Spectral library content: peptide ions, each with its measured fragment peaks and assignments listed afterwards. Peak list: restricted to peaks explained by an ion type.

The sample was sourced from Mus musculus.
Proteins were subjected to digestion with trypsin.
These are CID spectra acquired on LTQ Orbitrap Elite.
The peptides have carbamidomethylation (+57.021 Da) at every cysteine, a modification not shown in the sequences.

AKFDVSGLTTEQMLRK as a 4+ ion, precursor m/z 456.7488
200.140 53 b2
263.103 33 internal-FD
272.151 33 b5-H2O²⁺
281.157 228 b5²⁺
315.667 64 b6-H2O²⁺
324.673 416 b6²⁺
336.184 90 y8³⁺
353.184 45 b7²⁺
373.879 60 y9³⁺
392.887 141 y10³⁺
400.720 32 b8-H2O²⁺
402.725 41 y6²⁺
409.725 268 b8²⁺
421.898 749 y11³⁺
460.249 46 b9²⁺
462.237 197 b4
503.773 999 y8²⁺
542.286 64 y14³⁺
560.315 191 y9²⁺
561.306 566 b5
579.821 294 y10-H2O²⁺
588.826 997 y10²⁺
623.337 350 y11-H2O²⁺
632.343 819 y11²⁺
648.338 159 b6
705.359 81 b7
Confidence: 99%

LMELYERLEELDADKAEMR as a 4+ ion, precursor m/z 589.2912
217.138 102 a2
245.133 69 b2
306.160 25 y2
317.672 10 y5²⁺
374.176 40 b3
410.704 26 y7²⁺
487.261 22 b4
525.929 18 y13³⁺
568.946 29 y14³⁺
569.281 50 y14³⁺+i
580.276 15 y10-H2O²⁺
623.303 110 y15³⁺
653.807 29 y11²⁺
660.997 147 y16³⁺
704.012 999 y17³⁺
710.344 14 y12²⁺
747.692 138 y18³⁺
Confidence: 99%